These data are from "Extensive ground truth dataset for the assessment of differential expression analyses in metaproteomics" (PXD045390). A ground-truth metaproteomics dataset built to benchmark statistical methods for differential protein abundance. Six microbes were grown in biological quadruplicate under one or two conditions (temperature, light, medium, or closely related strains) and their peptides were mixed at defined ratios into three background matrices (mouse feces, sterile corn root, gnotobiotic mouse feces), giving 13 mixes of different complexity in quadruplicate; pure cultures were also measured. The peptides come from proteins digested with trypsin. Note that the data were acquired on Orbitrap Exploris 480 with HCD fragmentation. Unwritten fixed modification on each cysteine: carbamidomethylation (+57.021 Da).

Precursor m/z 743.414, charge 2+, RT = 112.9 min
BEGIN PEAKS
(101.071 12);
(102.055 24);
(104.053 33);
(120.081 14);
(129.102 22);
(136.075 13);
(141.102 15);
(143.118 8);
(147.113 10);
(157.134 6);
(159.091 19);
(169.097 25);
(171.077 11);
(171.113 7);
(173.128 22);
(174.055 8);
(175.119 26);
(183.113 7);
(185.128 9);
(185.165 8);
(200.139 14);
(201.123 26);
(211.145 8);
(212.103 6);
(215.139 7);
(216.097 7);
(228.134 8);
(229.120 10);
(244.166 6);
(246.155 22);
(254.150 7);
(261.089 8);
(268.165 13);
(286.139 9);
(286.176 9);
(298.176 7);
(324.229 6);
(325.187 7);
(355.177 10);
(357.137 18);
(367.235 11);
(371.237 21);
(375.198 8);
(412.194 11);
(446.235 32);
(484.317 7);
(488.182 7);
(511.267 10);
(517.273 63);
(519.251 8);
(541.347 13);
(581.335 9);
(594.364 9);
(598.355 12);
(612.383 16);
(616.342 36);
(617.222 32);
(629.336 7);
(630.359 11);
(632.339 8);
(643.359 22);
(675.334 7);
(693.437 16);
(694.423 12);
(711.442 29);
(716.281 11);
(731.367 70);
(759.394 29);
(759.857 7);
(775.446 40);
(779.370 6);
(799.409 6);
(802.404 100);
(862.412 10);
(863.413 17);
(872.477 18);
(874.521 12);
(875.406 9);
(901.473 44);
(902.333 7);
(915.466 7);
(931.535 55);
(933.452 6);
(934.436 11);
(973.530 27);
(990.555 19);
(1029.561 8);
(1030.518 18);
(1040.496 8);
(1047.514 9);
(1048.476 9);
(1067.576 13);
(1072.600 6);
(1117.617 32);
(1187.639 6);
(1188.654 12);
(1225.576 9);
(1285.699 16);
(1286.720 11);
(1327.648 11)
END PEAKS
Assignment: SLPAWGVYAGIPVR (prob. 99%)
Mods: none; Chemical formula: C71H108N18O17; Matched intensity: 26%; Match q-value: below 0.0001
Annotation:
imm. Y	136.075
imm. W	159.091
a2	173.128
y1	175.119
b2-H2O	183.113
b2	201.123
int GIP	268.165
b3	298.176
int PAW	355.177
int GIPV	367.235
y3	371.237
int PAWG	412.194
y4	484.317
int PAWGV	511.267
y5	541.347
y6	612.383
y12++	643.359
y7	775.446
y8	874.521
y9	931.535
y10	1117.617
y11	1188.654
y12	1285.699